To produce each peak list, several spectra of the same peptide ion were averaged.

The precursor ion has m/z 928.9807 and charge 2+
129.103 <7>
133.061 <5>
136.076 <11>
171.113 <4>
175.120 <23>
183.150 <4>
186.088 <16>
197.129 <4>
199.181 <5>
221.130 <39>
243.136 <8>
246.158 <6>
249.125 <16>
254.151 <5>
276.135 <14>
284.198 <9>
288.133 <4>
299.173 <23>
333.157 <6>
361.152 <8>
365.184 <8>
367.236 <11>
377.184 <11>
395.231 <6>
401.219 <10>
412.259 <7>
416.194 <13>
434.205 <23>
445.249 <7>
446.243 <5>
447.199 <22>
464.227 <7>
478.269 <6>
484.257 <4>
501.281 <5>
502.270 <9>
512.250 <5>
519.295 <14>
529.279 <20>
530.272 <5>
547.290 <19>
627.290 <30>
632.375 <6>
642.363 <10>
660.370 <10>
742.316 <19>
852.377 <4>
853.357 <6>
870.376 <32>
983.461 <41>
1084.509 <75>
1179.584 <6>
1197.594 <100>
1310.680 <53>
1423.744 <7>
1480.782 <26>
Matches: {"TFQGLILTLQDYW(diox)AR": "very strong, 99%"}
Modifications: dioxidation on W13; Chemical formula: C86H129N21O25; Intensity explained: 84%; Species: Escherichia coli; Residues the ladder does not order: T1-F2
Ions assigned: imm. Y = 136.076; internal GL = 171.113; y1 = 175.120; internal QG = 186.088; a2 = 221.130; y2 = 246.158; b2 = 249.125; internal FQ = 276.135; internal GLI = 284.198; internal QGL = 299.173; internal FQG = 333.157; b3 = 377.184; internal QGLI = 412.259; b4-H2O = 416.194; b4 = 434.205; internal FQGL = 446.243; y3-NH3 = 447.199; y3 = 464.227; a5 = 519.295; b5-H2O = 529.279; b5 = 547.290; y4 = 627.290; a6 = 632.375; b6-H2O = 642.363; b6 = 660.370; y5 = 742.316; y6-NH3 = 853.357; y6 = 870.376; y7 = 983.461; y8 = 1084.509; y9-H2O = 1179.584; y9 = 1197.594; y10 = 1310.680; y12 = 1480.782

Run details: The sample is from Escherichia coli. Which fragmentation method? HCD.